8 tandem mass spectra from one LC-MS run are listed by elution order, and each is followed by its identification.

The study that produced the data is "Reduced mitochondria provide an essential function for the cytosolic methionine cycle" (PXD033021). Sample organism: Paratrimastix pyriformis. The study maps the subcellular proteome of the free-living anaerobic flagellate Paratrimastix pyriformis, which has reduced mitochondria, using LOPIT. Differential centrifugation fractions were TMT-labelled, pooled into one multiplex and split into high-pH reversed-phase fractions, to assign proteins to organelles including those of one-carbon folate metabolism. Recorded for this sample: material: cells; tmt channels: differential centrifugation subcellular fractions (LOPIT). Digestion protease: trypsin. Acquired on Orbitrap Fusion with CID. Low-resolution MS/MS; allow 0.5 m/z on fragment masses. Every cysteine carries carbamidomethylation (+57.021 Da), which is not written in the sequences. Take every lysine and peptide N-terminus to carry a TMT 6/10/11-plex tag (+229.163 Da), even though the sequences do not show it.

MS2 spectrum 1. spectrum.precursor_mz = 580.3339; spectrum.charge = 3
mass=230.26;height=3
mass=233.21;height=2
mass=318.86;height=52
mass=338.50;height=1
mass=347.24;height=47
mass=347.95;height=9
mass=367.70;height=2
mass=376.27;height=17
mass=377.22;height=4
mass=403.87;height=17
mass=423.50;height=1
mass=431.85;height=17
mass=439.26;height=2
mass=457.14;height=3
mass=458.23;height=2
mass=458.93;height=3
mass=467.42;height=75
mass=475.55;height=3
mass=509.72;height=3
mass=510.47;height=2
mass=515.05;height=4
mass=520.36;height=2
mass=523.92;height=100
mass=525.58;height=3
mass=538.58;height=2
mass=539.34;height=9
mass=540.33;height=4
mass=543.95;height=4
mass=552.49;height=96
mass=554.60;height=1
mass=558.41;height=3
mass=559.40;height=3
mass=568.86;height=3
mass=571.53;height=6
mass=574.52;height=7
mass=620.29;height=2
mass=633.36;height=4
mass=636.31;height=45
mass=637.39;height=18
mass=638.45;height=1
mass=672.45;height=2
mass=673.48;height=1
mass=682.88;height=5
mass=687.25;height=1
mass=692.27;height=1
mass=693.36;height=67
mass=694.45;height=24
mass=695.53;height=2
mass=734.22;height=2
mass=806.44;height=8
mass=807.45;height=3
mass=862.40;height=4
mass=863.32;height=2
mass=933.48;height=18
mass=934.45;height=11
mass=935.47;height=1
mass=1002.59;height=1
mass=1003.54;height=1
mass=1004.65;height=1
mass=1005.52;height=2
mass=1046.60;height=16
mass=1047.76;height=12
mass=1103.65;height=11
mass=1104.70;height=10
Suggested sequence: VQYNQAIGPYK
Estimated confidence: 0.99
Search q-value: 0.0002
Measured neutral mass: 1737.980 Da
Order not shown by the fragments: V1-Q2, Y3-Q5
Peak labels: 318.86 -> y(3)^2+, 347.24 -> y(4)^2+, 376.27 -> y(1), 377.22 -> y(1) isotope, 403.87 -> y(5)^2+, 431.85 -> b(5)^2+, 457.14 -> b(2), 467.42 -> b(6)^2+, 523.92 -> b(7)^2+, 539.34 -> y(2), 540.33 -> y(2) isotope, 552.49 -> b(8)^2+, 636.31 -> y(3), 637.39 -> y(3) isotope, 693.36 -> y(4), 694.45 -> y(4) isotope, 806.44 -> y(5), 807.45 -> y(5) isotope, 862.40 -> b(5), 863.32 -> b(5) isotope, 933.48 -> b(6), 934.45 -> b(6) isotope, 1046.60 -> b(7), 1047.76 -> b(7) isotope, 1103.65 -> b(8), 1104.70 -> b(8) isotope

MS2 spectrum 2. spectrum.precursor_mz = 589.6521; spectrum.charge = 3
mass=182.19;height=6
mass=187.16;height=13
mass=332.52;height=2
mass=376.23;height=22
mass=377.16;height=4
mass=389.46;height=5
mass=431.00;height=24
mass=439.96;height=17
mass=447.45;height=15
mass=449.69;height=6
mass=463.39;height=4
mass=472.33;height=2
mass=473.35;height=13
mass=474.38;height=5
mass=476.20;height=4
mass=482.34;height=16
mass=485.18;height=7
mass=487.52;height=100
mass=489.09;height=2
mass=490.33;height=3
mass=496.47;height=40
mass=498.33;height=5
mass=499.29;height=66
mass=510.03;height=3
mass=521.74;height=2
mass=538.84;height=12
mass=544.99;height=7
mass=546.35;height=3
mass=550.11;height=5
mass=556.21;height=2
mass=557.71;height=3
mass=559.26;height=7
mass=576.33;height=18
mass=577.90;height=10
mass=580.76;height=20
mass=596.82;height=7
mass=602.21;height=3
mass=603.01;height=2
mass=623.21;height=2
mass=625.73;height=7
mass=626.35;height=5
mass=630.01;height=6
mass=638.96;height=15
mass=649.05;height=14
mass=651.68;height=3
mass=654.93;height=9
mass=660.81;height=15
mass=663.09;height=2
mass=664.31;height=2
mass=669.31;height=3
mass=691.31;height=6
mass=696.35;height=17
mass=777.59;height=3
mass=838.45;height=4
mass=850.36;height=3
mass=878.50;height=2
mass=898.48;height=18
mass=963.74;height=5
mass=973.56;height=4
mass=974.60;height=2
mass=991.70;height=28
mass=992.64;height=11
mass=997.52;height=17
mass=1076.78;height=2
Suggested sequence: TAMGMEILDEAK
Estimated confidence: 0.90
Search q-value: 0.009
Protein match: Ankyrin repeat protein (PAPYR_1403, A0ABQ8UXB8)
Measured neutral mass: 1765.934 Da
Order not shown by the fragments: T1-E6
Peak labels: 376.23 -> y(1), 377.16 -> y(1) isotope, 447.45 -> y(2), 473.35 -> b(7)-H2O^2+, 482.34 -> b(7)^2+, 538.84 -> b(8)^2+, 576.33 -> y(3), 580.76 -> y(8)-NH3^2+ or y(8)-H2O^2+, 660.81 -> b(10)^2+, 691.31 -> y(4), 696.35 -> b(11)^2+, 850.36 -> b(6)

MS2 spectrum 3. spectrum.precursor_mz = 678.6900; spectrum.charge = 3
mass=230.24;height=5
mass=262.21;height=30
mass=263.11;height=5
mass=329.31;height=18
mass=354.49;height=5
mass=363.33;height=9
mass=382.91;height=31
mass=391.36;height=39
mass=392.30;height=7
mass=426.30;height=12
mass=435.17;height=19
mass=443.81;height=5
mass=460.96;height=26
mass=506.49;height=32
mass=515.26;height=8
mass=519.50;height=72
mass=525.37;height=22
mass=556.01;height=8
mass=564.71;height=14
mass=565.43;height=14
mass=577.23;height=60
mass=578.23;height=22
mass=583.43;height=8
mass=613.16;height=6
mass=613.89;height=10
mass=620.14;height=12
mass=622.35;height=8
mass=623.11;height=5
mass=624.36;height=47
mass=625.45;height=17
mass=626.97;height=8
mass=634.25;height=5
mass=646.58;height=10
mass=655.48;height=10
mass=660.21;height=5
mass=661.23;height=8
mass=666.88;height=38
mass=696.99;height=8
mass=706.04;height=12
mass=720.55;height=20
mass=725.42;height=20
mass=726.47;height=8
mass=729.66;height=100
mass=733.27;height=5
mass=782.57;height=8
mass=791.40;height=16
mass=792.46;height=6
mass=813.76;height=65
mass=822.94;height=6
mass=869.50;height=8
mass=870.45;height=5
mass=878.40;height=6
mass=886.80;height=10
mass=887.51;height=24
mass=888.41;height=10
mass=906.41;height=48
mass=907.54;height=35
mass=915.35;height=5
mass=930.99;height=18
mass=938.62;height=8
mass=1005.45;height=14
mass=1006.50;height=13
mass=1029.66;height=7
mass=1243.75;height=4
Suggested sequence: VPVVTGSCVDLTWESR
Estimated confidence: 0.99
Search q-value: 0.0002
Protein match: Glyceraldehyde-3-phosphate dehydrogenase (GAPDH3, A0SNX1)
Measured neutral mass: 2033.048 Da
Order not shown by the fragments: L11-T12, S15-R16
Peak labels: 262.21 -> y(2), 329.31 -> b(1), 363.33 -> b(5)^2+, 391.36 -> y(3), 392.30 -> y(3) isotope, 426.30 -> b(2), 506.49 -> b(8)-H2O^2+, 515.26 -> b(8)^2+, 525.37 -> b(3), 556.01 -> b(9)-H2O^2+, 564.71 -> b(9)^2+, 577.23 -> y(4), 578.23 -> y(4) isotope, 583.43 -> y(9)^2+, 622.35 -> b(10)^2+, 624.36 -> b(4), 625.45 -> b(4) isotope, 626.97 -> y(10)^2+, 655.48 -> y(11)^2+, 660.21 -> y(5)-H2O, 661.23 -> y(5)-NH3, 696.99 -> y(12)-H2O^2+, 706.04 -> y(12)^2+, 720.55 -> b(12)-H2O^2+, 725.42 -> b(5), 726.47 -> b(5) isotope, 729.66 -> b(12)^2+, 782.57 -> b(6), 791.40 -> y(6), 792.46 -> y(6) isotope, 813.76 -> b(13)-H2O^2+, 869.50 -> b(7), 870.45 -> b(7) isotope, 886.80 -> b(14)^2+, 906.41 -> y(7), 907.54 -> y(7) isotope, 1005.45 -> y(8), 1029.66 -> b(8), 1243.75 -> b(10)

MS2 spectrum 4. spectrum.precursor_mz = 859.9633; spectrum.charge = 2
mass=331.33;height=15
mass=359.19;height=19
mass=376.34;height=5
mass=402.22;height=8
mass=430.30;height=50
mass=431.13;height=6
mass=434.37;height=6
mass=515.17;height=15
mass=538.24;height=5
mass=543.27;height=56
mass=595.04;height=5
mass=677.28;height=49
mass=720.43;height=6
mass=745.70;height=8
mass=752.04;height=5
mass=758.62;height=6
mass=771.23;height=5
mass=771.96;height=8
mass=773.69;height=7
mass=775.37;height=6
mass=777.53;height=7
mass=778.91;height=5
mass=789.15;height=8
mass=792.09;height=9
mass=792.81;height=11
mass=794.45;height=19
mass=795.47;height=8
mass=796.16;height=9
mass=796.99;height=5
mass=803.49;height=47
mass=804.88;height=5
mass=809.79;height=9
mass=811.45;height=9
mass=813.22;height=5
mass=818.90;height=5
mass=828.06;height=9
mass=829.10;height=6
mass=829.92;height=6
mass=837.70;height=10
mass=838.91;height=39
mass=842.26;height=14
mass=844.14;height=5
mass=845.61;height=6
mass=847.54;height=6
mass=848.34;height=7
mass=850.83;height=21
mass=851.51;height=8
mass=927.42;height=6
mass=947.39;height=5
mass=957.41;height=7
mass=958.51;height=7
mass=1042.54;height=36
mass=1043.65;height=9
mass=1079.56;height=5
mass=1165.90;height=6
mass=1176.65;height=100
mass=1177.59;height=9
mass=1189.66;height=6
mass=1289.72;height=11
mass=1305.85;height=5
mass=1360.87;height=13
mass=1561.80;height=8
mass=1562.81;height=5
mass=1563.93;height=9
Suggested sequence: EAIPTGEDFIERL
Estimated confidence: 0.99
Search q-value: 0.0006
Protein match: Elongation factor 2 (PAPYR_8680, A0ABQ8UCI6)
Measured neutral mass: 1717.912 Da
Order not shown by the fragments: T5-E7, I10-R12
Peak labels: 331.33 -> a(1), 359.19 -> b(1), 402.22 -> a(2), 430.30 -> b(2), 431.13 -> b(2) isotope, 515.17 -> a(3), 543.27 -> b(3), 677.28 -> y(5), 775.37 -> y(6)-NH3, 794.45 -> b(12)^2+, 850.83 -> precursor-H2O^2+, 927.42 -> b(7), 1042.54 -> b(8), 1043.65 -> b(8) isotope, 1079.56 -> y(9), 1176.65 -> y(10), 1177.59 -> y(10) isotope, 1189.66 -> b(9), 1289.72 -> y(11), 1360.87 -> y(12)

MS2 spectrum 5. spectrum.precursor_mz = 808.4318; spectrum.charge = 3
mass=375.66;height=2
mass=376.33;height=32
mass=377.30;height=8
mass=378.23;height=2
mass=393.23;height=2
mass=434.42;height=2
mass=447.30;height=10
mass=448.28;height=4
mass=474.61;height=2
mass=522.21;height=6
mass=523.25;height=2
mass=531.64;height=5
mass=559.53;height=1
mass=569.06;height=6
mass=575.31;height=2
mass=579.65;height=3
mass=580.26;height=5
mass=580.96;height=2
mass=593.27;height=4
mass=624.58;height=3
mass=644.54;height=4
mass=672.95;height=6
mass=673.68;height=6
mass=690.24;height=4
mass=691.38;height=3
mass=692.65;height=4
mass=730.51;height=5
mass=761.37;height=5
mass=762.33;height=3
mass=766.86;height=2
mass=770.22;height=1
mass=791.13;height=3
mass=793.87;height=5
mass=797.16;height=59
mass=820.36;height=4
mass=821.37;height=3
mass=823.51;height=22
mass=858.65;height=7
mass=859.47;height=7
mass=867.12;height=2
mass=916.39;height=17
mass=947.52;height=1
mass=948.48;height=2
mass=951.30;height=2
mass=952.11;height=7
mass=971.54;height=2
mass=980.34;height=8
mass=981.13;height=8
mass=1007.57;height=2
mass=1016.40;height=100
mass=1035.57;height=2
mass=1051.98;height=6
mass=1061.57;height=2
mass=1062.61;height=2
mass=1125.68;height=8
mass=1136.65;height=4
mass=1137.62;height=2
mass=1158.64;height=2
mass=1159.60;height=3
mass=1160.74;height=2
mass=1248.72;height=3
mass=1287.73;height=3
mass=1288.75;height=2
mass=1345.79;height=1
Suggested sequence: ASVEGPPPATPLDAAQVAEAFR
Estimated confidence: 0.90
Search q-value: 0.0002
Protein match: Calponin-homology (CH) domain-containing protein (PAPYR_3192, A0ABQ8UUY8)
Measured neutral mass: 2422.274 Da
Order not shown by the fragments: A1-P8, A9-T10, P11-A15, Q16-V17, A20-R22
Peak labels: 522.21 -> y(4), 523.25 -> y(4) isotope, 575.31 -> y(5)-H2O, 593.27 -> y(5), 644.54 -> y(12)^2+, 730.51 -> y(14)^2+, 820.36 -> y(7), 821.37 -> y(7) isotope, 916.39 -> b(17)^2+, 1016.40 -> b(19)^2+, 1136.65 -> b(10), 1137.62 -> b(10) isotope, 1287.73 -> y(12), 1288.75 -> y(12) isotope

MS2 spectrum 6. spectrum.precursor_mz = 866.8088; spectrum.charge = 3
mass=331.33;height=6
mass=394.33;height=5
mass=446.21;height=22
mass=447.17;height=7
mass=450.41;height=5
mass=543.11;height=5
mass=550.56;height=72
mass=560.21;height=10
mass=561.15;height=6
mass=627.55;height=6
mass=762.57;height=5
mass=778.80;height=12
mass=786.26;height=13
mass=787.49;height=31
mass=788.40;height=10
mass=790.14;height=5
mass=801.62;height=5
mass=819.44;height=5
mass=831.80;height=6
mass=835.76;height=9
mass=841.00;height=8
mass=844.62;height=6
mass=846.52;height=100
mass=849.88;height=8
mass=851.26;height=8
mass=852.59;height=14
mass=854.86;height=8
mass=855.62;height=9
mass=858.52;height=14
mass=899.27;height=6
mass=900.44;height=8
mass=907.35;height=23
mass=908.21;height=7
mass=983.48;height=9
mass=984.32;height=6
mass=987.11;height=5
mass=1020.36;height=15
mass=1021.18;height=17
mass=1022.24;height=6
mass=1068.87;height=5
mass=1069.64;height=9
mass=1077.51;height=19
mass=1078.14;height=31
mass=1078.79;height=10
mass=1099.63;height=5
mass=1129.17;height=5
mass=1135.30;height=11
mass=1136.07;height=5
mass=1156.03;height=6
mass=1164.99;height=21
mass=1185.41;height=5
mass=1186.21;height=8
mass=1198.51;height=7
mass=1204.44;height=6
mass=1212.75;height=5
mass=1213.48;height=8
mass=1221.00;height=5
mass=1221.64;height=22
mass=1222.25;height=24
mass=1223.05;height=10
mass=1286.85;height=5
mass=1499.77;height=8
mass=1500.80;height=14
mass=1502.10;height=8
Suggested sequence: TDNPEISATLIDVGRPFLSAPR
Estimated confidence: 0.90
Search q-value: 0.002
Protein match: DNA double-strand break repair Rad50 ATPase (PAPYR_5885, A0ABQ8UKV2)
Measured neutral mass: 2597.405 Da
Order not shown by the fragments: P4-E5, S7-D12, V13-R15, P16-P21
Peak labels: 331.33 -> b(1), 446.21 -> b(2), 447.17 -> b(2) isotope, 550.56 -> y(10)^2+, 560.21 -> b(3), 762.57 -> y(14)-H2O^2+, 786.26 -> b(5), 787.49 -> y(7), 788.40 -> y(7) isotope, 819.44 -> b(14)-H2O^2+, 899.27 -> b(6), 907.35 -> y(17)^2+, 983.48 -> y(9)-NH3, 984.32 -> y(9)-NH3 isotope, 1020.36 -> y(19)^2+, 1077.51 -> y(20)^2+, 1099.63 -> y(10), 1212.75 -> b(21)^2+, 1499.77 -> b(12)

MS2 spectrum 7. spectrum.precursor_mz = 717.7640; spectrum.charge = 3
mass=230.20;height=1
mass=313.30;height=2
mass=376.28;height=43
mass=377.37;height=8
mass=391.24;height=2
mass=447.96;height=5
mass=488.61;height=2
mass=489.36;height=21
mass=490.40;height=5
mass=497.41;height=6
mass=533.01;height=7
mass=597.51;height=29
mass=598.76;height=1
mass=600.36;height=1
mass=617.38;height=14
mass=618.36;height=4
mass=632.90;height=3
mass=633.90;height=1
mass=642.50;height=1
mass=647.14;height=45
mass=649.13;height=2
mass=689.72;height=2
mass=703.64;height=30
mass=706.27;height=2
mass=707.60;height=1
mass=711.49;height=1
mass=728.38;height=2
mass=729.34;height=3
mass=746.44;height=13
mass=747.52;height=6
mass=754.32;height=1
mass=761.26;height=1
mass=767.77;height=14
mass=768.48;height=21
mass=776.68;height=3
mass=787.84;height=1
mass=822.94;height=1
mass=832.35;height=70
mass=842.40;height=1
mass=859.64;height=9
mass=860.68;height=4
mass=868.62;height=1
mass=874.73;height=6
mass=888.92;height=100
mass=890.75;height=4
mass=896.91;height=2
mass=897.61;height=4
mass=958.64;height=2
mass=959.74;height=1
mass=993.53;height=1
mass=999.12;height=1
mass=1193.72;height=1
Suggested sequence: LTHAELVAEVIEQLK
Estimated confidence: 0.99
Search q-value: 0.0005
Protein match: Cullin 1 (PAPYR_2292, A0ABQ8UQZ9)
Measured neutral mass: 2150.270 Da
Order not shown by the fragments: L1-E5
Peak labels: 376.28 -> y(1), 377.37 -> y(1) isotope, 391.24 -> b(5)^2+, 447.96 -> b(6)^2+, 489.36 -> y(2), 490.40 -> y(2) isotope, 497.41 -> b(7)^2+, 533.01 -> b(8)^2+, 597.51 -> b(9)^2+, 617.38 -> y(3), 618.36 -> y(3) isotope, 647.14 -> b(10)^2+, 703.64 -> b(11)^2+, 729.34 -> y(4)-NH3, 746.44 -> y(4), 747.52 -> y(4) isotope, 767.77 -> b(12)^2+, 832.35 -> b(13)^2+, 859.64 -> y(5), 860.68 -> y(5) isotope, 888.92 -> b(14)^2+, 958.64 -> y(6), 959.74 -> y(6) isotope

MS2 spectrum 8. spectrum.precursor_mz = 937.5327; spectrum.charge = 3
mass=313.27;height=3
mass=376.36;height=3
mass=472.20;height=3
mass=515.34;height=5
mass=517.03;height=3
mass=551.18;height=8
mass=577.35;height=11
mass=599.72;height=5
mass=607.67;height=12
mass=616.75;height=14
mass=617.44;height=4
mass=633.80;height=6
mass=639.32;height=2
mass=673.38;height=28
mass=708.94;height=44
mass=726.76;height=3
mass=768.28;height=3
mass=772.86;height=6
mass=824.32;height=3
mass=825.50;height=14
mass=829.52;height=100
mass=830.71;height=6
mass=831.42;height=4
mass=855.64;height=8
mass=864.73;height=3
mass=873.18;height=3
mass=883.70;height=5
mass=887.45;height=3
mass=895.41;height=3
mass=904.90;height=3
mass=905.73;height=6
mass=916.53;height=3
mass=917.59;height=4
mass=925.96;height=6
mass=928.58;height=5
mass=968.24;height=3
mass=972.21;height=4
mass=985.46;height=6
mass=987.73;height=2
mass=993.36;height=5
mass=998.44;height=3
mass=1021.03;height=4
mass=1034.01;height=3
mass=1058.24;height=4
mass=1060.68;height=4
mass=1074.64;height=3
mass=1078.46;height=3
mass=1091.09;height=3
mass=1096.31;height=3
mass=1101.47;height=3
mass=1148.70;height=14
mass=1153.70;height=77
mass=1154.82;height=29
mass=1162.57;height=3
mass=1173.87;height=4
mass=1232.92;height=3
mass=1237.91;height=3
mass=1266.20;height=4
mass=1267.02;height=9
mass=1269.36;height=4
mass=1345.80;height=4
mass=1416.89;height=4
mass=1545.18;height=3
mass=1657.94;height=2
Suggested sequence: LQIYAVDSLLAQLPACPNVQLVR
Estimated confidence: 0.90
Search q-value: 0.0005
Protein match: RING-type domain-containing protein (PAPYR_6404, A0ABQ8UFE7)
Measured neutral mass: 2809.576 Da
Order not shown by the fragments: L1-V6, D7-L9, P14-A15, P17-V19, Q20-L21, V22-R23
Peak labels: 515.34 -> y(4), 577.35 -> y(10)^2+, 616.75 -> b(9)^2+, 633.80 -> y(11)^2+, 673.38 -> b(10)^2+, 708.94 -> b(11)^2+, 825.50 -> y(7), 829.52 -> b(13)^2+, 917.59 -> b(6), 985.46 -> y(8), 1148.70 -> b(19)^2+, 1153.70 -> y(10), 1154.82 -> y(10) isotope, 1232.92 -> b(9), 1269.36 -> b(21)^2+, 1345.80 -> b(10), 1416.89 -> b(11), 1657.94 -> b(13)